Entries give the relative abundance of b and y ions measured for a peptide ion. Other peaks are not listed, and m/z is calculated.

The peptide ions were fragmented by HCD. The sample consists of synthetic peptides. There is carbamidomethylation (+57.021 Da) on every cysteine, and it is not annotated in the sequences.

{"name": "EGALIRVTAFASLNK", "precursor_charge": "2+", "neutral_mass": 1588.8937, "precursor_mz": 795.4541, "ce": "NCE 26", "mz": [147.113,258.108,261.156,371.193,374.240,456.269,461.272,529.803,532.309,565.322,608.838,640.378,666.904,679.377,722.401,730.933,739.446,750.414,840.494,851.462,911.531,950.531,1058.599,1129.636,1216.668,1329.753,1443.795], "relInt": [386,124,999,81,237,52,383,114,230,148,218,62,45,131,62,739,77,106,131,96,251,60,299,469,410,685,215], "annotation": ["y1","b3","y2","b4","y3","b9++","y4","b10++","y5","b11++","b12++","b6","y12++","y6","b14++","y14++","b7","y7","b8","y8","b9","y9","b10","b11","b12","b13","b14"]}

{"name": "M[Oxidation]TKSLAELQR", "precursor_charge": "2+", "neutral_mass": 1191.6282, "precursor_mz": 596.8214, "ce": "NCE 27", "mz": [175.119,249.090,303.178,377.185,408.732,416.262,464.217,472.780,523.304,545.304,577.301,616.341,648.339,729.425,777.381,816.457,944.552,1018.524,1045.600], "relInt": [256,266,55,96,27,191,65,437,86,164,83,387,46,328,91,999,305,90,61], "annotation": ["y1","b2","y2","b3","y7++","y3","b4","y8++","y9++","y4","b5","y5","b6","y6","b7","y7","y8","b9","y9"]}

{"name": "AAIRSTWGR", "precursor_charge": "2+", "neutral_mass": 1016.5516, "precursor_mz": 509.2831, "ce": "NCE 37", "mz": [143.081,175.119,232.140,256.166,381.704,412.267,418.220,422.227,438.246,473.764,499.299,519.267,600.346,606.299,786.426,843.447], "relInt": [261,592,145,58,113,192,169,17,132,90,48,232,248,999,196,316], "annotation": ["b2","y1","y2","b3","y6++","b4","y3","b8++","y7++","y8++","b5","y4","b6","y5","b7","b8"]}

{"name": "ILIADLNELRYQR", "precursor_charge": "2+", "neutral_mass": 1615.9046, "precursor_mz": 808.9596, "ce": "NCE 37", "mz": [175.119,227.175,303.178,340.259,411.297,466.241,489.759,526.324,546.301,603.815,622.342,639.333,695.875,735.426,752.418,864.469,882.493,978.512,1091.596,1151.678,1206.623,1277.660,1390.744,1442.800], "relInt": [295,693,43,87,14,138,34,64,999,74,10,62,186,68,145,10,12,31,45,54,41,66,34,50], "annotation": ["y1","b2","y2","b3","b4","y3","y7++","b5","y8++","y9++","y4","y10++","y11++","y5","y12++","y6","b8","y7","y8","b10","y9","y10","y11","b12"]}

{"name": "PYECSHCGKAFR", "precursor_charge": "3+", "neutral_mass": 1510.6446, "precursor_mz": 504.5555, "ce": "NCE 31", "mz": [175.119,261.123,322.187,369.689,387.647,390.166,393.224,438.219,467.663,481.735,561.750,578.341,626.271,707.803,738.372,875.430,962.463], "relInt": [215,129,37,58,40,41,93,90,35,104,291,206,615,999,265,50,56], "annotation": ["y1","b2","y2","y6++","b6++","b3","y3","y7++","b7++","y8++","y9++","y5","y10++","y11++","y6","y7","y8"]}